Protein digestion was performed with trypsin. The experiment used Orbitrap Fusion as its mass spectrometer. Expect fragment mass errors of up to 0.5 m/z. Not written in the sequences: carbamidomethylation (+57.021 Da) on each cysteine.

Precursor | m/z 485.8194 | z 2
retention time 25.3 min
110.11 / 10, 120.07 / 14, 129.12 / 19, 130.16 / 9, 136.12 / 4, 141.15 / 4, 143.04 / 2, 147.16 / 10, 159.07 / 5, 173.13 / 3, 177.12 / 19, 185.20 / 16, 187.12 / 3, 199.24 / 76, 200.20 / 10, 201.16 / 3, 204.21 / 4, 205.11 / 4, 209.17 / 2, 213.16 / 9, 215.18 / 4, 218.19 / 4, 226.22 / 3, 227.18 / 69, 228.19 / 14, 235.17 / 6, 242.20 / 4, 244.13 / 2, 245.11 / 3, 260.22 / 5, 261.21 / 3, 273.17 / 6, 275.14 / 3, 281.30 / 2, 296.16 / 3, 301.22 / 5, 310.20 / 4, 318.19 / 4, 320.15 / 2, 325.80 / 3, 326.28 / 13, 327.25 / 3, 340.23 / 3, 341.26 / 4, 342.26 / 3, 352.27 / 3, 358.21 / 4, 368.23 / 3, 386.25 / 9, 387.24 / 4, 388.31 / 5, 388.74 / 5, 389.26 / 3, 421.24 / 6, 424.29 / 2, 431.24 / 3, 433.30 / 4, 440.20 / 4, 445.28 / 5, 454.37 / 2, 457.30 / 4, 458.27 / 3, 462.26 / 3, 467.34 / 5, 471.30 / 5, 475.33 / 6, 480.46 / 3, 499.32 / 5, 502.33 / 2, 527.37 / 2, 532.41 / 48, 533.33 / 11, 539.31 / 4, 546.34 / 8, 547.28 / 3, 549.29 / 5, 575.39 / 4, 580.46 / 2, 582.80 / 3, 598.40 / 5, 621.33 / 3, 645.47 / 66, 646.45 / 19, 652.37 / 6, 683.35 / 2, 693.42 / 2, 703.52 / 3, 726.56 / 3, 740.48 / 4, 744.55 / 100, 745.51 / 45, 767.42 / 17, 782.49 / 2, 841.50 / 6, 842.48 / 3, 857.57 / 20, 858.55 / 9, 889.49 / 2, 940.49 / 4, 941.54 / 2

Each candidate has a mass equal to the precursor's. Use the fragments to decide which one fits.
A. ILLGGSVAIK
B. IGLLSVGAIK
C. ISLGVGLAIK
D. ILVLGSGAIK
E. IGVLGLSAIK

Final answer: D, ILVLGSGAIK.

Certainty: confident
Peaks accounted for:
y1-H2O	129.12
y1	147.16
a2	199.24
b2-H2O	209.17
b2	227.18
y2-H2O	242.20
y2	260.22
b3	326.28
y4	388.31
y5-H2O	457.30
y5	475.33
y6	532.41
y6 iso1	533.33
y7	645.47
y7 iso1	646.45
y8-H2O	726.56
y8	744.55
y8 iso1	745.51
y9	857.57
y9 iso1	858.55